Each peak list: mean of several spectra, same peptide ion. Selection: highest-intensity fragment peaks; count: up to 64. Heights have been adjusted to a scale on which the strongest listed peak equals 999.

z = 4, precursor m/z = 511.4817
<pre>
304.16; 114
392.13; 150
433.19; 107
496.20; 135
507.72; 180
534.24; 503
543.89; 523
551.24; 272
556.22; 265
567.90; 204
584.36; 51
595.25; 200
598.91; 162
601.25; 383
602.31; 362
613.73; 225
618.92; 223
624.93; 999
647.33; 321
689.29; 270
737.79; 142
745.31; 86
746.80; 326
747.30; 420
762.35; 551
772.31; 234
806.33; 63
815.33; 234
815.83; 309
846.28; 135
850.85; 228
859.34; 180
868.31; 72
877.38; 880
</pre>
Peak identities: 304.16 [y2] | 392.13 [int. DFE] | 433.19 [y3] | 507.72 [y8(2+)] | 534.24 [y4] | 543.89 [y13(3+)] | 551.24 [y9(2+)] | 601.25 [y15(3+)] | 624.93 [y16(3+)] | 647.33 [y5] | 689.29 [y11(2+)] | 737.79 [y12-H2O(2+)] | 745.31 [y6-NH3] | 746.80 [y12(2+)] | 747.30 [y12(2+) iso1] | 762.35 [y6] | 806.33 [y13-H2O(2+)] | 815.33 [y13(2+)] | 815.83 [y13(2+) iso1] | 850.85 [y14(2+)] | 877.38 [y7]
Peptide call: GIATAHDFESHDDITEER
Confidence: near certain
Elemental formula: C85H127N25O34
Theoretical neutral mass: 2041.8977 Da
Explained intensity: 74%
Source protein: Photosystem I P700 chlorophyll a apoprotein A2 (psaB, P04967)
Position in protein: 24-41
Taxon: Zea mays
Residues the ladder does not order: G1-I2, F8-E9, E17-R18

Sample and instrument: Material from Zea mays was analysed. Fragmentation by CID.